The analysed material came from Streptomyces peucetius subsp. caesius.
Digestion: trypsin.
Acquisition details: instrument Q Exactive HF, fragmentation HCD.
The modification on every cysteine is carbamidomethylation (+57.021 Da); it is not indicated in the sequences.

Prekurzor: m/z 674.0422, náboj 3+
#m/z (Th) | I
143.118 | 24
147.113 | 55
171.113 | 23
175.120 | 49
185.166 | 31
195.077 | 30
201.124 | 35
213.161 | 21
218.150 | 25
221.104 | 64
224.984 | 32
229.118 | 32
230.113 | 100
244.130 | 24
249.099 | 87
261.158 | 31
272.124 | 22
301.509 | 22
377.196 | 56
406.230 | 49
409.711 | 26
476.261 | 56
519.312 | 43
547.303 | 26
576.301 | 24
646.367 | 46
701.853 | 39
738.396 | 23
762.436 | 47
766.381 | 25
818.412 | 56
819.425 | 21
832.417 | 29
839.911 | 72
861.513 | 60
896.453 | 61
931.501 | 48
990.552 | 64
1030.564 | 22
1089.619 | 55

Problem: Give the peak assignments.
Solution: internal VA-CO 143.118, y1 147.113, internal VA 171.113, internal IV-CO 185.166, y2-NH3 201.124, internal IV 213.161, y2 218.150, a2 221.104, internal DI 229.118, internal DK 244.130, b2 249.099, internal VGD 272.124, b3 377.196, y4 406.230, b8(2+) 409.711, b4 476.261, y5 519.312, b5 547.303, b6 646.367, y7 762.436, b8 818.412, y8 861.513, b9 931.501, y9 990.552, b10 1030.564, y10 1089.619

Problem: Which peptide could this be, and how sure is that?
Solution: [-17.0265]-QHKVAVGDIVEVDKISTAK (99%)